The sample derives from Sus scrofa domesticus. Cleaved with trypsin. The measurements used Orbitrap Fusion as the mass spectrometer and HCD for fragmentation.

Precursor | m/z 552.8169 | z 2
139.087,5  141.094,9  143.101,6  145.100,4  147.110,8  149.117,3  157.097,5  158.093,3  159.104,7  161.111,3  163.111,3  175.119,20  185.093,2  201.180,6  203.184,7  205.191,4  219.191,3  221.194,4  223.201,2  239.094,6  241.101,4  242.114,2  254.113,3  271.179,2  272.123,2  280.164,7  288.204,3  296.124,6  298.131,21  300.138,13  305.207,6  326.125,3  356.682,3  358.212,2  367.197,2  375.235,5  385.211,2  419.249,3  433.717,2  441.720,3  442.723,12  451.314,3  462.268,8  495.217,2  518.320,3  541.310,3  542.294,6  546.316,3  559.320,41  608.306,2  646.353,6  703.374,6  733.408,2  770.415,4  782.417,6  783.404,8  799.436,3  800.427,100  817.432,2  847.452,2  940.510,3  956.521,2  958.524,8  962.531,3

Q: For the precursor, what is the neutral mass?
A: 1103.619 Da; that is (m/z − 1.00728) times 2.

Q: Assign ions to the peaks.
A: y1 at 175.119, y2 at 288.204, y3 at 375.235, y4 at 462.268, y5 at 559.320, y5++ at 280.164, y6 at 646.353, y7 at 703.374, b3 at 546.316, b6 at 817.432, y1-NH3 at 158.093, y2-NH3 at 271.179, y3-NH3 at 358.212, y5-H2O at 541.310, y5-NH3 at 542.294, a3 at 518.320, internal GSP at 242.114, internal SPS-H2O at 254.113, internal SPS at 272.123, internal PSSI at 385.211

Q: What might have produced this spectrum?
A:
1. (+304.21)-PGSPSSIR (0.99)

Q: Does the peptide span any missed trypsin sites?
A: There are none.

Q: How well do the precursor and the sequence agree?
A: The theoretical value, m/z 552.8194, yields a relative error of -4.5 ppm.